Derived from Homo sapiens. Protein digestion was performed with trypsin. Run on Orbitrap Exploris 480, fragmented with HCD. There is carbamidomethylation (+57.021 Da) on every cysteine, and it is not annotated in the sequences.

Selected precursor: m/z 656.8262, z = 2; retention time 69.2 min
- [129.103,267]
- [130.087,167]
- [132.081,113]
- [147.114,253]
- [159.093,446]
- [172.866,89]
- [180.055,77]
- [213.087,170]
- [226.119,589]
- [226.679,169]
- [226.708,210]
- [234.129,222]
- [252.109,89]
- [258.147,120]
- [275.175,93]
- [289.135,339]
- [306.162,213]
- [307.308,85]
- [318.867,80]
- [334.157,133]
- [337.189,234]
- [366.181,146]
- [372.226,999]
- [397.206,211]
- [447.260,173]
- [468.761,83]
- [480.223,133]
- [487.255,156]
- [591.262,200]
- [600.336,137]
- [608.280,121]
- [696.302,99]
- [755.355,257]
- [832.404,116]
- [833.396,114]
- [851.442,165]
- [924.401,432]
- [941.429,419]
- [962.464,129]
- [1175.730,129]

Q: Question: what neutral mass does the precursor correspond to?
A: Multiplying (m/z − 1.00728) by 2 gives a neutral mass of 1311.638 Da.

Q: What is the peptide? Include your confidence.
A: WFQNHLDPQK
Estimated probability: 99%
Not ruled out: none found

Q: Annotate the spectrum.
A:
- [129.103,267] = y1-H2O
- [130.087,167] = y1-NH3
- [132.081,113] = ?
- [147.114,253] = y1
- [159.093,446] = immonium W
- [172.866,89] = ?
- [180.055,77] = ?
- [213.087,170] = int DP
- [226.119,589] = int PQ
- [226.679,169] = ?
- [226.708,210] = ?
- [234.129,222] = ?
- [252.109,89] = int NH
- [258.147,120] = y2-NH3
- [275.175,93] = y2
- [289.135,339] = ?
- [306.162,213] = a2
- [307.308,85] = ?
- [318.867,80] = ?
- [334.157,133] = b2
- [337.189,234] = ?
- [366.181,146] = int HLD
- [372.226,999] = y3
- [397.206,211] = ?
- [447.260,173] = ?
- [468.761,83] = ?
- [480.223,133] = int NHLD
- [487.255,156] = y4
- [591.262,200] = ?
- [600.336,137] = y5
- [608.280,121] = ?
- [696.302,99] = b5-NH3
- [755.355,257] = ?
- [832.404,116] = ?
- [833.396,114] = ?
- [851.442,165] = y7
- [924.401,432] = b7-NH3
- [941.429,419] = b7
- [962.464,129] = y8-NH3
- [1175.730,129] = ?

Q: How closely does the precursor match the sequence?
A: The m/z calculates to 656.8253, so the error is +1.4 ppm.

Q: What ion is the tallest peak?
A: Ion: y3. m/z: 372.226. Corresponds to the last 3 residues (PQK), charge 1+.

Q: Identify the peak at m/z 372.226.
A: mz=372.226; ion=y3; description=the last 3 residues (PQK), charge 1+